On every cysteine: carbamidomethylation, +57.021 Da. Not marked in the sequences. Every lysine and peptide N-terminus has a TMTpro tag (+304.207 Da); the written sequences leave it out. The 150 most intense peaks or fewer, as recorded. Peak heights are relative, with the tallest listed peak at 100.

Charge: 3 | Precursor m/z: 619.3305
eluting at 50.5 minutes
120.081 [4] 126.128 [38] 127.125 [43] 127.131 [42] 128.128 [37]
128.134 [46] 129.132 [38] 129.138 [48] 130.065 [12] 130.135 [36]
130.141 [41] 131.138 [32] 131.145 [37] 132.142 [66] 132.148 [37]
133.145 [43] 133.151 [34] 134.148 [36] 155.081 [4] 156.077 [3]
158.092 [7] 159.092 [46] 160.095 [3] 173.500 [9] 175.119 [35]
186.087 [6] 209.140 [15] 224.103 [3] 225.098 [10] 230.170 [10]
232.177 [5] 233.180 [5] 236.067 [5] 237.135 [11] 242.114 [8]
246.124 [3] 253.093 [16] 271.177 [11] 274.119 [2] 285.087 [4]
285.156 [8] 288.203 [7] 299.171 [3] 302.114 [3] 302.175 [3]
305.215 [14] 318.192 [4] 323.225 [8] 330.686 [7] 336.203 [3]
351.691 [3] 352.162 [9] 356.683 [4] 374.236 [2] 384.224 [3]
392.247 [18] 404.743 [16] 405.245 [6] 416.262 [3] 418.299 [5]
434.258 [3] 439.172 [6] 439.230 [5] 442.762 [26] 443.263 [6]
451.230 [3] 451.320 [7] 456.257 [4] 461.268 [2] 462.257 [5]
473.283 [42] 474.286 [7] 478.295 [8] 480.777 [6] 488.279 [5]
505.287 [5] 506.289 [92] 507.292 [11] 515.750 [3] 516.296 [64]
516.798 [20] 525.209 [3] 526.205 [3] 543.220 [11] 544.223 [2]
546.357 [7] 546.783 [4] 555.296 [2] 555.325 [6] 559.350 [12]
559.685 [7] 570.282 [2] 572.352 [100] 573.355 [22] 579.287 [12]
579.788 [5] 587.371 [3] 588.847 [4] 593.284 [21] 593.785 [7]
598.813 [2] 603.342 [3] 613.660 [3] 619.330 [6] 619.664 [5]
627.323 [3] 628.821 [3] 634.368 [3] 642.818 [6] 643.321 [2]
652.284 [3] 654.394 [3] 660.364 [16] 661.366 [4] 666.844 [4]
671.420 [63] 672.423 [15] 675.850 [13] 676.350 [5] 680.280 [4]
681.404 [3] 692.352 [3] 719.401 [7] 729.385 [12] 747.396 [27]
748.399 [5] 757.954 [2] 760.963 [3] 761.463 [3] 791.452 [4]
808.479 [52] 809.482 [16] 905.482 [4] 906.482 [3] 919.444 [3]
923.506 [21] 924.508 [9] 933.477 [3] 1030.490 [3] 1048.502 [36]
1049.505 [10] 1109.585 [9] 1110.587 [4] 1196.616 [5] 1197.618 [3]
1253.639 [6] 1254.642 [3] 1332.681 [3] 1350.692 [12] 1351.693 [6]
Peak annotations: y1 = 175.119; y2 = 288.203; y3 = 416.262; y4 = 473.283; y5 = 572.352; y6 = 671.420; y7 = 808.479; y7^2 = 404.743; y8 = 923.506; y8^2 = 462.257; y9 = 1109.585; y9^2 = 555.296; y10 = 1196.616; y10^2 = 598.813; y11 = 1253.639; y11^2 = 627.323; y12 = 1350.692; y12^2 = 675.850; b1 = 392.247; b2 = 506.289; b3 = 603.342; b4 = 660.364; b5 = 747.396; b6 = 933.477; b7 = 1048.502; b8^2 = 593.284; b9^2 = 642.818; b10^2 = 692.352; y1-NH3 = 158.092; y2-NH3 = 271.177; y4-NH3 = 456.257; y5-NH3 = 555.325; y6-NH3 = 654.394; y7-NH3 = 791.452; y9-NH3^2 = 546.783; y12-H2O = 1332.681; y12-H2O^2 = 666.844; b2-H2O = 488.279; b5-H2O = 729.385; b7-H2O = 1030.490; a2 = 478.295; a5 = 719.401; a6 = 905.482; parent^3 = 619.330; internal-PG = 155.081; internal-GQ = 186.087; internal-HV-CO = 209.140; internal-PGS-H2O = 224.103; internal-DH-CO = 225.098; internal-HV = 237.135; internal-PGS = 242.114; internal-SW-CO = 246.124; internal-DH = 253.093; internal-SW = 274.119; internal-VGQ = 285.156; internal-GQI = 299.171; internal-WD = 302.114; internal-HVV = 336.203; internal-DHV = 352.162; internal-VVGQ = 384.224; internal-WDH = 439.172; internal-DHVV = 451.230; internal-SWDH = 526.205; internal-PGSWD = 543.220; internal-PGSWDH = 680.280; immonium W = 159.092; whole tag = 305.215; tag reporter = 126.128; tag reporter = 127.125; tag reporter = 127.131; tag reporter = 128.128; tag reporter = 128.134; tag reporter = 129.132; tag reporter = 129.138; tag reporter = 130.135; tag reporter = 130.141; tag reporter = 131.138; tag reporter = 131.145; tag reporter = 132.142; tag reporter = 132.148; tag reporter = 133.145; tag reporter = 133.151; tag reporter = 134.148; immonium W isotope = 160.095; y7^2 isotope = 405.245; y4 isotope = 474.286; b2 isotope = 507.292; internal-PGSWD isotope = 544.223; y5 isotope = 573.355; b8^2 isotope = 593.785; parent^3 isotope = 619.664; b9^2 isotope = 643.321; b4 isotope = 661.366; y6 isotope = 672.423; y12^2 isotope = 676.350; b5 isotope = 748.399; y7 isotope = 809.482; a6 isotope = 906.482; y8 isotope = 924.508; b7 isotope = 1049.505; y9 isotope = 1110.587; y10 isotope = 1197.618; y11 isotope = 1254.642; y12 isotope = 1351.693
Possible peptides:
#1 SNPGSWDHVVGQIR: 99%
Mods: only the fixed ones; Elemental formula: C75[13C]7H127N23[15N]2O24; Share of listed intensity explained: 84%; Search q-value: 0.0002; Measured neutral mass: 1854.970 Da; Order not fixed by the main ion series: none

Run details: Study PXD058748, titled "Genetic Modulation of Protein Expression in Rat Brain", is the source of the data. The biological material was derived from Rattus norvegicus. Sample details: material: whole brain. Proteins were digested with trypsin. The mass spectrometer used was Orbitrap Fusion, with HCD as the fragmentation method.